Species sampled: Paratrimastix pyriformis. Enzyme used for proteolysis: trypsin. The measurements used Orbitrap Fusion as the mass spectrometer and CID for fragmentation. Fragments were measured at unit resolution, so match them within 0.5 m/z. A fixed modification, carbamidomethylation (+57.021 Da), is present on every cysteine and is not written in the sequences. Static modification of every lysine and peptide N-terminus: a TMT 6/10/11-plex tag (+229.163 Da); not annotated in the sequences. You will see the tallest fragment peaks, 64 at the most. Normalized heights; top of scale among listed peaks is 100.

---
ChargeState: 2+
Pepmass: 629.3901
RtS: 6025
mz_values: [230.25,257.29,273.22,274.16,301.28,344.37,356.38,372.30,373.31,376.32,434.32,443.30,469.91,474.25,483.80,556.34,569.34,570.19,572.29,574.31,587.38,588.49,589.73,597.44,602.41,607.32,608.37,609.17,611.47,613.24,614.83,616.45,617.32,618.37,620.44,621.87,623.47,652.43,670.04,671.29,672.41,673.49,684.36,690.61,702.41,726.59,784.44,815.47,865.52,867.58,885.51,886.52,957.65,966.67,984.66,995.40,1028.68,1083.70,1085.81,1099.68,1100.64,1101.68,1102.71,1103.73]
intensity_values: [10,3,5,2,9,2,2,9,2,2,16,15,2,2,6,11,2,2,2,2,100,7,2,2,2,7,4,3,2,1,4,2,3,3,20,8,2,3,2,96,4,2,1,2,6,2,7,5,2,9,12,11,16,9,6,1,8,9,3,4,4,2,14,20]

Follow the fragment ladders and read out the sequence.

Neutral mass 1256.766 Da (precursor m/z 629.3901, 2+).

Reading the y ions from the C-terminus, with water plus a proton (19.018) as the start:
y? 474.25: +455.23 = a gap, left open
y? 587.38: +113.13 = L/I
y? 702.41: +115.03 = D
y? 815.47: +113.06 = L/I
y? 886.52: +71.05 = A
y? 957.65: +71.13 = A
Last y ion to whole peptide (MH+): 300.12 = A with the terminal +229.16

b ladder (N-terminus first), start = proton (1.007):
b1 301.28: +300.27 = A with the terminal +229.16
b2 372.30: +71.02 = A
b3 443.30: +71.00 = A
b4 556.34: +113.04 = L/I
b5 671.29: +114.95 = D
b6 784.44: +113.15 = L/I
b7 885.51: +101.07 = T
b8 984.66: +99.15 = V
b9 1083.70: +99.04 = V
Last b -> MH+ - H2O (whole peptide): 156.06 = R

With a calculated mass of 1256.766 Da, AAALDLTVVR is the matched peptide. The steps do not tell L from I, so the letters chosen there are not shown by the ladders.

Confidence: confident
What each peak is: 587.38 y5, 671.29 b5, 620.44 prec-H2O++, 957.65 y9, 443.30 b3, 885.51 b7, 886.52 y8, 556.34 b4, 966.67 b8-H2O, 372.30 b2, 1083.70 b9, 301.28 b1, 867.58 b7-H2O, 784.44 b6, 588.49 y5 13C, 702.41 y6, 984.66 b8, 815.47 y7, 273.22 a1, 672.41 b5 13C, 474.25 y4, 344.37 a2, 569.34 y5-H2O